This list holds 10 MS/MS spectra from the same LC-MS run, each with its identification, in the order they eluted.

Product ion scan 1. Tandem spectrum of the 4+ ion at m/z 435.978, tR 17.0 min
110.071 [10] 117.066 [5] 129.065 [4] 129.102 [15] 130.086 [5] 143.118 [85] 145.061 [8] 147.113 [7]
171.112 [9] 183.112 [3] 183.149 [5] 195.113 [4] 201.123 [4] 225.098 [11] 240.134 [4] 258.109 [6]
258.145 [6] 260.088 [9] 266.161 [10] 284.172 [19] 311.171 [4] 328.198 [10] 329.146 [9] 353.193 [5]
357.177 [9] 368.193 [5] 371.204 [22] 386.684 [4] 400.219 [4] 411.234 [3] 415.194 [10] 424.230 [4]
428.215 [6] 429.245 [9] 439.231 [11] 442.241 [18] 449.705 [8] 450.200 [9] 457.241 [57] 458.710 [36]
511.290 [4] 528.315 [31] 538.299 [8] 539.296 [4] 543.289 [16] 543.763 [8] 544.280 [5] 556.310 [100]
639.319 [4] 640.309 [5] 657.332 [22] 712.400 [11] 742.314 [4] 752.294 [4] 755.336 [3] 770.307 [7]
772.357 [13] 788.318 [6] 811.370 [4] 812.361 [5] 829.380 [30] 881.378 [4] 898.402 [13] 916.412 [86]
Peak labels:
147.113 y1
284.172 y2
371.204 y3
442.241 y4
543.289 y5
657.332 y6
772.357 y7
386.684 y7 2+
829.380 y8
415.194 y8 2+
916.412 y9
458.710 y9 2+
543.763 y11 2+
328.198 b4
457.241 b5
556.310 b6
712.400 b8
129.102 y1-H2O
130.086 y1-NH3
266.161 y2-H2O
353.193 y3-H2O
424.230 y4-H2O
639.319 y6-H2O
640.309 y6-NH3
755.336 y7-NH3
811.370 y8-H2O
812.361 y8-NH3
898.402 y9-H2O
449.705 y9-H2O 2+
450.200 y9-NH3 2+
183.112 b2-NH3
240.134 b3-NH3
311.171 b4-NH3
439.231 b5-H2O
538.299 b6-H2O
429.245 a5
528.315 a6
117.066 internal SG-CO
129.065 internal AG
143.118 internal GI-CO
145.061 internal SG
171.112 internal GI
201.123 internal IS
225.098 internal SH
258.109 internal GAE
258.145 internal GIS
260.088 internal SGD
329.146 internal AGAE
357.177 internal GAEV
110.071 imm H
Possible sequences:
- KAGAEVVGISGDNTASHK (high, 99%)
Chemical formula: C72H121N23O27
Intensity explained: 92%
Cleavages seen: 14 of 17
Precursor neutral mass: 1739.883 Da
Residues whose order the peaks leave open: K1-A4

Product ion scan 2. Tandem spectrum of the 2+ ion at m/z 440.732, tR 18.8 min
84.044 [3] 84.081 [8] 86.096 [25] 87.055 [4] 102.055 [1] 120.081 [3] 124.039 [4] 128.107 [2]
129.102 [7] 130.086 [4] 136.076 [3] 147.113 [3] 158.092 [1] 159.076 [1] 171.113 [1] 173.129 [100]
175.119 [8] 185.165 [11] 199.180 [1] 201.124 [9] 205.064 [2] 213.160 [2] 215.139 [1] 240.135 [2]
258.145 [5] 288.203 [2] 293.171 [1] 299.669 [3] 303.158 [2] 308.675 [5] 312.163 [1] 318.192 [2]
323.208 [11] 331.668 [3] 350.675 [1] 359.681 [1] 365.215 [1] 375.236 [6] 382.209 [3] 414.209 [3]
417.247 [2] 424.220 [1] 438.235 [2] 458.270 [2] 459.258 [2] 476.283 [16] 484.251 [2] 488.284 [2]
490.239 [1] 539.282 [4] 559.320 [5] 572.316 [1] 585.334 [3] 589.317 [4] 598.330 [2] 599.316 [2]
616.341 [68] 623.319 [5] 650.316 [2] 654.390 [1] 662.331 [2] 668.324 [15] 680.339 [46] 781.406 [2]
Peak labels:
175.119 y1
288.203 y2
375.236 y3
476.283 y4
623.319 y5
312.163 y5 2+
680.339 y6
201.124 b2
258.145 b3
158.092 y1-NH3
458.270 y4-H2O
459.258 y4-NH3
559.320 y5-CH4SO
303.158 y5-H2O 2+
616.341 y6-CH4SO
662.331 y6-H2O
331.668 y6-H2O 2+
240.135 b3-H2O
173.129 a2
171.113 internal LG
205.064 internal GM[Oxidation]
86.096 imm L/I
Possible sequences:
- SLGM[Oxidation]TSIR (high, 99%)
Chemical formula: C35H65N11O13S
Intensity explained: 70%
Cleavages seen: 6 of 7
Precursor neutral mass: 879.449 Da
Residues whose order the peaks leave open: S1-L2

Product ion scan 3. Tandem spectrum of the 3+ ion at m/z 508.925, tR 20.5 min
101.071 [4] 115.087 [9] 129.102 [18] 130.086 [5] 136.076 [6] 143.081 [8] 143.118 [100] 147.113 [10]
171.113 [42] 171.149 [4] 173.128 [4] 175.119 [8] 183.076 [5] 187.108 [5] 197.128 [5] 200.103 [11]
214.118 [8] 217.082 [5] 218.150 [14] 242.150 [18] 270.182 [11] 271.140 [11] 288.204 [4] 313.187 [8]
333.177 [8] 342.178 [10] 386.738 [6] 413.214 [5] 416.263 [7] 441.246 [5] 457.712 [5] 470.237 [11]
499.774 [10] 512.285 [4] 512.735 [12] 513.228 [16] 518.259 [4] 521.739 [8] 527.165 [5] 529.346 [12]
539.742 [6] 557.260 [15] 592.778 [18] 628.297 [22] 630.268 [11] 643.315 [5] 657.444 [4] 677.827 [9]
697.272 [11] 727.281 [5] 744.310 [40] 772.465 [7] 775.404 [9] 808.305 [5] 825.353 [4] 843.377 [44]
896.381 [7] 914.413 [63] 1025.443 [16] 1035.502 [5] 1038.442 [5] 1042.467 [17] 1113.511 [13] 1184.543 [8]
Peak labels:
147.113 y1
218.150 y2
333.177 y3
470.237 y4
630.268 y5
744.310 y6
843.377 y7
914.413 y8
457.712 y8 2+
1042.467 y9
521.739 y9 2+
1113.511 y10
557.260 y10 2+
1184.543 y11
592.778 y11 2+
628.297 y12 2+
677.827 y13 2+
171.113 b2
270.182 b3
129.102 y1-H2O
130.086 y1-NH3
727.281 y6-NH3
1025.443 y9-NH3
512.735 y9-H2O 2+
513.228 y9-NH3 2+
143.118 a2
115.087 internal AA-CO
143.081 internal AA
200.103 internal AQ
214.118 internal VN
242.150 internal VAA
271.140 internal AAQ
313.187 internal VAAA
342.178 internal AAAQ
413.214 internal QAVN
527.165 internal NC[Carbamidomethyl]HD
101.071 imm Q
Possible sequences:
- AVVAAAQAVNC[Carbamidomethyl]HDAK (high, 99%)
Chemical formula: C63H105N21O21S
Intensity explained: 80%
Cleavages seen: 13 of 14
Precursor neutral mass: 1523.753 Da
Residues whose order the peaks leave open: A1-V2

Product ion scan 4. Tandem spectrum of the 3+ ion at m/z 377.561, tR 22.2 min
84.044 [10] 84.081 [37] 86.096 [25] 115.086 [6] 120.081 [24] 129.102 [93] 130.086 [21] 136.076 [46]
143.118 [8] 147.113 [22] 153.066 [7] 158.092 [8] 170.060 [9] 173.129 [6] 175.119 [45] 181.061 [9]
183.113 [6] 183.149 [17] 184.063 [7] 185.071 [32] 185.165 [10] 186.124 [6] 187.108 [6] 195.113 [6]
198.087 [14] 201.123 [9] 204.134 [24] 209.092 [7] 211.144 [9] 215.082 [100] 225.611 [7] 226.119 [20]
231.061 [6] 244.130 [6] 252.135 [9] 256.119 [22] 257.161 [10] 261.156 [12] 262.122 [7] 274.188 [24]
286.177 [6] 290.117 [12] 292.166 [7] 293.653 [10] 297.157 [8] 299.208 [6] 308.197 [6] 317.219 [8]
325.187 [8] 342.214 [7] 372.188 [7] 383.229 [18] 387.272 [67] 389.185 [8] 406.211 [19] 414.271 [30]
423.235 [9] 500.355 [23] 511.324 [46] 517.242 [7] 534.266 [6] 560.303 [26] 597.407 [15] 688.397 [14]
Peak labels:
175.119 y1
274.188 y2
387.272 y3
500.355 y4
597.407 y5
299.208 y5 2+
292.166 b2
406.211 b3
534.266 b4
158.092 y1-NH3
257.161 y2-NH3
389.185 b3-NH3
517.242 b4-NH3
84.044 imm Q-NH3
84.081 imm K-NH3
86.096 imm L/I
136.076 imm Y
Possible sequences:
- YKNQPLIVR (high, 98%)
Chemical formula: C52H87N15O13
Intensity explained: 32%
Cleavages seen: 7 of 8
Precursor neutral mass: 1129.661 Da
Residues whose order the peaks leave open: Y1-K2

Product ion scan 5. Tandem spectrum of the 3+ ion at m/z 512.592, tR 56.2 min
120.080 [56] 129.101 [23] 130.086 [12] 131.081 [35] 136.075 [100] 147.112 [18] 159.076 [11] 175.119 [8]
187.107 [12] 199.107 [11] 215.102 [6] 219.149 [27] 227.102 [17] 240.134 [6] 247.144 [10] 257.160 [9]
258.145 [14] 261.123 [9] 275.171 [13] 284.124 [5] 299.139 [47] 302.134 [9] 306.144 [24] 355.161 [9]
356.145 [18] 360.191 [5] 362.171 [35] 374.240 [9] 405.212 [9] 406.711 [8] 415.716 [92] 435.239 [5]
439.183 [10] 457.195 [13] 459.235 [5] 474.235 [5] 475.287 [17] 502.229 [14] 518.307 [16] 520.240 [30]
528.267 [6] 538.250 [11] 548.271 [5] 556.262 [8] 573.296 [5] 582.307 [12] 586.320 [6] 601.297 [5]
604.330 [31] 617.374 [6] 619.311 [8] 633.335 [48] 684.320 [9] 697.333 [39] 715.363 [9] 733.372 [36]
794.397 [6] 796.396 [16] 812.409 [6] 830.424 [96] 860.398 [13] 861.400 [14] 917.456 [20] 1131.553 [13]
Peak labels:
147.112 y1
275.171 y2
374.240 y3
475.287 y4
604.330 y5
733.372 y6
830.424 y7
415.716 y7 2+
917.456 y8
459.235 y8 2+
1131.553 y10
159.076 b2
306.144 b3
405.212 b4
520.240 b5
619.311 b6
129.101 y1-H2O
130.086 y1-NH3
257.160 y2-H2O
258.145 y2-NH3
586.320 y5-H2O
715.363 y6-H2O
812.409 y7-H2O
406.711 y7-H2O 2+
502.229 b5-H2O
601.297 b6-H2O
131.081 a2
187.107 internal VS
199.107 internal PE-CO
215.102 internal VD
219.149 internal FV-CO
227.102 internal PE
247.144 internal FV
284.124 internal DVS-H2O
302.134 internal DVS
356.145 internal PEE
362.171 internal FVD
457.195 internal PEET
556.262 internal PEETV
684.320 internal PEETVQ
120.080 imm F
Possible sequences:
- SAFVDVSPEETVQK (high, 99%)
Chemical formula: C67H106N16O25
Intensity explained: 67%
Cleavages seen: 12 of 13
Precursor neutral mass: 1534.754 Da
Residues whose order the peaks leave open: S1-A2
Further peaks fit a co-eluting peptide: YYDFIM[Oxidation]R (2+, m/z 512.23): y1 175.119, y3 435.239, y4 582.307, y5 697.333, y6 860.398

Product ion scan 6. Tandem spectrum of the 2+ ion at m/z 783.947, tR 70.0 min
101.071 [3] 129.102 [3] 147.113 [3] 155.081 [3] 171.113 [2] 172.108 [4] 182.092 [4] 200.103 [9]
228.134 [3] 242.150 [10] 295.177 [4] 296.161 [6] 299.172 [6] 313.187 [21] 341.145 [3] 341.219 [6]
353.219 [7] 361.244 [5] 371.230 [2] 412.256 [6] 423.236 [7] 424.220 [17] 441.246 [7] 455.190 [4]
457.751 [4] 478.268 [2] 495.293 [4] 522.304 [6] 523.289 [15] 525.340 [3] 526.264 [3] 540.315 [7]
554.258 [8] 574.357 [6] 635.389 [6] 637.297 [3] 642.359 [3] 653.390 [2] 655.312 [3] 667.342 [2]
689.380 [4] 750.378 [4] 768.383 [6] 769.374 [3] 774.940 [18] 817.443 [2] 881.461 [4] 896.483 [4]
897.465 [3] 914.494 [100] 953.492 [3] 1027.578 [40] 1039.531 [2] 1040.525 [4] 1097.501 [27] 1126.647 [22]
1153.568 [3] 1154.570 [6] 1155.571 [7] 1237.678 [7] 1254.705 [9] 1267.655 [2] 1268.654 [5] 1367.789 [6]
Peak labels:
147.113 y1
361.244 y3
574.357 y5
689.380 y6
817.443 y7
914.494 y8
457.751 y8 2+
1027.578 y9
1126.647 y10
1254.705 y11
1367.789 y12
200.103 b2
313.187 b3
441.246 b4
540.315 b5
129.102 y1-H2O
896.483 y8-H2O
897.465 y8-NH3
1237.678 y11-NH3
182.092 b2-H2O
295.177 b3-H2O
296.161 b3-NH3
423.236 b4-H2O
424.220 b4-NH3
522.304 b5-H2O
523.289 b5-NH3
635.389 b6-H2O
101.071 a1
172.108 a2
774.940 precursor-H2O 2+
228.134 internal QV
242.150 internal LQ
341.145 internal PQD
341.219 internal LQV
412.256 internal ALQV
455.190 internal PQDN
554.258 internal PQDNV
Possible sequences:
- QALQVLPQDNVTLK (high, 99%)
Chemical formula: C69H119N19O22
Intensity explained: 76%
Cleavages seen: 10 of 13
Precursor neutral mass: 1565.879 Da
Residues whose order the peaks leave open: Q1-A2, N10-V11, T12-L13

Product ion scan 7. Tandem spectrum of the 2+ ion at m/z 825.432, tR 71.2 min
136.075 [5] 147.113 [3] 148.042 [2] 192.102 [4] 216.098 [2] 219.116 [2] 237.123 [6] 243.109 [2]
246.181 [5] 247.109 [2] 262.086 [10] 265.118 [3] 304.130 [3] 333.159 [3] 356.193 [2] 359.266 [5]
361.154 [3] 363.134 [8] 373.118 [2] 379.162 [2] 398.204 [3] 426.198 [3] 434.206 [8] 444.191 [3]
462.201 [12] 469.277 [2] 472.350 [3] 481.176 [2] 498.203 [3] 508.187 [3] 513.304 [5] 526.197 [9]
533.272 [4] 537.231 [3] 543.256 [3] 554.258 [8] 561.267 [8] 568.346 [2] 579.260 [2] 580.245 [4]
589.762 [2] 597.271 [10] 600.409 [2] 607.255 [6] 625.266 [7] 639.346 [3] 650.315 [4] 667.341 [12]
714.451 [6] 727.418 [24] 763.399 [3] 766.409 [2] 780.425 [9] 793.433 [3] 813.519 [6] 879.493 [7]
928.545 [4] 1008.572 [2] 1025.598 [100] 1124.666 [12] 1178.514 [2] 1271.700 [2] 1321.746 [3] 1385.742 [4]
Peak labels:
147.113 y1
246.181 y2
359.266 y3
472.350 y4
600.409 y5
714.451 y6
813.519 y7
928.545 y8
1025.598 y9
513.304 y9 2+
1124.666 y10
1271.700 y11
1385.742 y13
265.118 b2
379.162 b4
526.197 b5
625.266 b6
1178.514 b11
1008.572 y9-NH3
1321.746 y13-CH4SO
247.109 b2-H2O
304.130 b3-H2O
361.154 b4-H2O
462.201 b5-CH4SO
508.187 b5-H2O
561.267 b6-CH4SO
607.255 b6-H2O
237.123 a2
498.203 a5
597.271 a6
793.433 precursor-CH4SO 2+
216.098 internal TGG
243.109 internal NQ
262.086 internal GGM[Oxidation]
356.193 internal NQI
363.134 internal TGGM[Oxidation]
426.198 internal PDVN
469.277 internal NQII
554.258 internal PDVNQ
667.341 internal PDVNQI
136.075 imm Y
Possible sequences:
- YTGGM[Oxidation]VPDVNQIIVK (high, 99%)
Chemical formula: C73H120N18O23S
Intensity explained: 75%
Cleavages seen: 12 of 14
Precursor neutral mass: 1648.849 Da
Residues whose order the peaks leave open: Y1-T2

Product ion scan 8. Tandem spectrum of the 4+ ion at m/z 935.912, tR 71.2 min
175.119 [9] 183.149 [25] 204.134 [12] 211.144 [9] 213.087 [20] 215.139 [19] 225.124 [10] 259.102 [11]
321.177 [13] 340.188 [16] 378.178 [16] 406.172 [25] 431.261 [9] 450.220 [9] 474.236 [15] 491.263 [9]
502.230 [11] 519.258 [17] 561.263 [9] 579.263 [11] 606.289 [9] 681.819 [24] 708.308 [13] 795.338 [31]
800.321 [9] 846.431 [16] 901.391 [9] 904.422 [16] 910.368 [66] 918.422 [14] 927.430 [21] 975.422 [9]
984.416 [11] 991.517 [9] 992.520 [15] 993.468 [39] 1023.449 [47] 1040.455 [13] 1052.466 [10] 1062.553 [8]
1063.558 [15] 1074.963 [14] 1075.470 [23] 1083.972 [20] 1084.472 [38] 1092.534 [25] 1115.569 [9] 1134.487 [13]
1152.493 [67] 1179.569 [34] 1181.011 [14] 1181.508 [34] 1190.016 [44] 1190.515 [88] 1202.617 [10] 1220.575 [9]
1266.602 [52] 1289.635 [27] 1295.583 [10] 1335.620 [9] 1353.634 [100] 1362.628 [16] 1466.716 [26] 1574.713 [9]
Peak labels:
321.177 y3
450.220 y4
579.263 y5
708.308 y6
795.338 y7
910.368 y8
1023.449 y9
1152.493 y10
1362.628 y12
681.819 y12 2+
1574.713 y14
1040.455 b18 2+
1083.972 b19 2+
1190.016 b21 2+
1134.487 y10-H2O
225.124 b2-H2O
901.391 b16-H2O 2+
1074.963 b19-H2O 2+
1181.011 b21-H2O 2+
1181.508 b21-NH3 2+
215.139 a2
340.188 internal PIE
1075.470 b19-H2O 2+ isotope
1084.472 b19 2+ isotope
1190.515 b21 2+ isotope
Possible sequences:
- ELGSEEESSKDRLDEDM[Oxidation]LSPDPIELDSEEESSK (fairly high, 90%)
Chemical formula: C151H242N38O70S
Intensity explained: 48%
Cleavages seen: 11 of 32
Precursor neutral mass: 3739.619 Da
Residues whose order the peaks leave open: E1-L18, P20-D21, P22-I23, S31-K33

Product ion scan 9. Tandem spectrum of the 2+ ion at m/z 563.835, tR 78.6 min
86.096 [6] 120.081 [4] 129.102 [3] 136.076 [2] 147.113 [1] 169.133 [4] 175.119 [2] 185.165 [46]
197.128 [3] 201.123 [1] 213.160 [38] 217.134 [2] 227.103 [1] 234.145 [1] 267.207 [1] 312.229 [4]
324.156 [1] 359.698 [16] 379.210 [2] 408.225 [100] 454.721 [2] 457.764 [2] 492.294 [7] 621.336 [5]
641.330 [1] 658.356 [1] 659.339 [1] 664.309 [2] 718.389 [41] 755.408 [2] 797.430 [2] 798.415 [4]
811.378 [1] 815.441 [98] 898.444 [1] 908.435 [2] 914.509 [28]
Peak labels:
175.119 y1
379.210 y3
492.294 y4
621.336 y5
718.389 y6
359.698 y6 2+
815.441 y7
408.225 y7 2+
914.509 y8
457.764 y8 2+
213.160 b2
312.229 b3
797.430 y7-H2O
798.415 y7-NH3
185.165 a2
169.133 internal VP-CO
197.128 internal VP
227.103 internal PE
324.156 internal PPE
641.330 internal PPELGF
86.096 imm L/I
120.081 imm F
Possible sequences:
- VIVPPELGFR (high, 99%)
Chemical formula: C54H87N13O13
Intensity explained: 94%
Cleavages seen: 7 of 9
Precursor neutral mass: 1125.655 Da
Residues whose order the peaks leave open: V1-I2, G8-F9

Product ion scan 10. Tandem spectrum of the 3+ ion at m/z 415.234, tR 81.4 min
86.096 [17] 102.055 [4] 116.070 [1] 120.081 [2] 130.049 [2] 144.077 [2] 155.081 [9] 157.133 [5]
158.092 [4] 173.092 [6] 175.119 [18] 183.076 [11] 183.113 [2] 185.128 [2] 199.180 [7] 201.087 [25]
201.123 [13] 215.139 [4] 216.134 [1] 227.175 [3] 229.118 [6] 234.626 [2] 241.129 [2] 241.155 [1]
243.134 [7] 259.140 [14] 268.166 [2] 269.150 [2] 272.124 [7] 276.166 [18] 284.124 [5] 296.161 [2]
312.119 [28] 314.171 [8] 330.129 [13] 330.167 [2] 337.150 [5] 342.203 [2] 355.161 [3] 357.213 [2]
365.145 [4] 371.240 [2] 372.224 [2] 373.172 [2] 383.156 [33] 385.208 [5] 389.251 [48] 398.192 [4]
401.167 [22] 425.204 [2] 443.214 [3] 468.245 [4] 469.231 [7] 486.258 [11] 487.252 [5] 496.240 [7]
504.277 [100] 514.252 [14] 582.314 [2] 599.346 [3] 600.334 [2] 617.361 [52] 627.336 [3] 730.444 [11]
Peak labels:
175.119 y1
276.166 y2
389.251 y3
504.277 y4
617.361 y5
730.444 y6
201.087 b2
330.129 b3
401.167 b4
514.252 b5
627.336 b6
158.092 y1-NH3
259.140 y2-NH3
371.240 y3-H2O
372.224 y3-NH3
487.252 y4-NH3
599.346 y5-H2O
600.334 y5-NH3
357.213 y6-NH3 2+
183.076 b2-H2O
312.119 b3-H2O
383.156 b4-H2O
496.240 b5-H2O
102.055 a1
173.092 a2
373.172 a4
486.258 a5
157.133 internal AI-CO
185.128 internal AI
199.180 internal IL-CO
201.123 internal LD-CO
215.139 internal IT
227.175 internal IL
229.118 internal LD
272.124 internal AEA
296.161 internal EAI-H2O
314.171 internal EAI
330.167 internal DIT
342.203 internal LLD
385.208 internal AEAI
86.096 imm L/I
Possible sequences:
- EAEAILLDITR (high, 99%)
Chemical formula: C54H94N14O19
Intensity explained: 88%
Cleavages seen: 9 of 10
Precursor neutral mass: 1242.680 Da
Residues whose order the peaks leave open: E1-A2

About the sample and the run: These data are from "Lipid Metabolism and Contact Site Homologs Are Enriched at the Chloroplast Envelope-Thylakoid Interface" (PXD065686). Taxon: Lathyrus oleraceus. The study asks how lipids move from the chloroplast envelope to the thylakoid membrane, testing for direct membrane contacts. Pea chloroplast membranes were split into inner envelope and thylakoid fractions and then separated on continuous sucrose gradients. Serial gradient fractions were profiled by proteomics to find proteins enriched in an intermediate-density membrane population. Recorded for this sample: material: chloroplast membrane fraction; extract: sucrose gradient membrane fraction, in-gel tryptic digest. Peptides were produced with trypsin as the protease. Mass spectrometer: Orbitrap Eclipse.